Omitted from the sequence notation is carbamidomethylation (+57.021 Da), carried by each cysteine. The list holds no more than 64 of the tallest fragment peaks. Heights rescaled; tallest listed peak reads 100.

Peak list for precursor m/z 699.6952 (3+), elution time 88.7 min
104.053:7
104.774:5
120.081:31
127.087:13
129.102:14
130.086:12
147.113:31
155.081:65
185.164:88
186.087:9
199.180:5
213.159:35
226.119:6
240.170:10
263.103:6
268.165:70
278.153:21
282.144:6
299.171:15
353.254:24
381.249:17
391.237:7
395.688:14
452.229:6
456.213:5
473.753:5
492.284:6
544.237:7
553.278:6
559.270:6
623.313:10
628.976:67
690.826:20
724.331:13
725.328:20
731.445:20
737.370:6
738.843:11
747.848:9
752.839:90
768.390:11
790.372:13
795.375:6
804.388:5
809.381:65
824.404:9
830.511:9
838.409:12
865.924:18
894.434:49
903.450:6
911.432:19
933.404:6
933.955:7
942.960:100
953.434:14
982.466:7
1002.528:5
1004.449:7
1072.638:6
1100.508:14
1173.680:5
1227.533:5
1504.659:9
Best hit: VLPGLIGGSADLASSNMTLMK + a sodium ion in place of a proton (+21.982 Da) (site open)
Reliability: 0.90
Species: Marchantia polymorpha | Measured neutral mass: 2096.064 Da
Assigned peaks:
104.053:7 "immonium M"
104.774:5 "?"
120.081:31 "?"
127.087:13 "internal PG-CO"
129.102:14 "y1-H2O"
130.086:12 "y1-NH3"
147.113:31 "y1"
155.081:65 "internal PG"
185.164:88 "a2"
186.087:9 "?"
199.180:5 "?"
213.159:35 "b2"
226.119:6 "?"
240.170:10 "?"
263.103:6 "?"
268.165:70 "internal LPG"
278.153:21 "y2"
282.144:6 "?"
299.171:15 "?"
353.254:24 "?"
381.249:17 "internal LPGL"
391.237:7 "y3"
395.688:14 "?"
452.229:6 "?"
456.213:5 "?"
473.753:5 "?"
492.284:6 "y4"
544.237:7 "?"
553.278:6 "?"
559.270:6 "?"
623.313:10 "?"
628.976:67 "y19^3"
690.826:20 "?"
724.331:13 "y14^2"
725.328:20 "?"
731.445:20 "?"
737.370:6 "y6"
738.843:11 "?"
747.848:9 "?"
752.839:90 "y15^2"
768.390:11 "?"
790.372:13 "?"
795.375:6 "?"
804.388:5 "?"
809.381:65 "y16^2"
824.404:9 "y7"
830.511:9 "?"
838.409:12 "?"
865.924:18 "y17^2"
894.434:49 "y18^2"
903.450:6 "?"
911.432:19 "y8"
933.404:6 "?"
933.955:7 "y19-H2O^2"
942.960:100 "y19^2"
953.434:14 "?"
982.466:7 "y9"
1002.528:5 "b11"
1004.449:7 "?"
1072.638:6 "?"
1100.508:14 "?"
1173.680:5 "?"
1227.533:5 "?"
1504.659:9 "y15"

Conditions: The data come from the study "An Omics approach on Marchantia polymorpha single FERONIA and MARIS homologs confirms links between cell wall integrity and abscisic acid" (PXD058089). Material from Marchantia polymorpha was analysed. Recorded for this sample: run type: fraction series; material: thallus with rhizoids; pooled conditions: Tak-1, Tak-2, Mpfer-1, Mpmri-1; extract: strong cation exchange fractionation; fraction: SCX fraction 8. Proteins were proteolysed with trypsin. Instrument: Q Exactive Plus, HCD.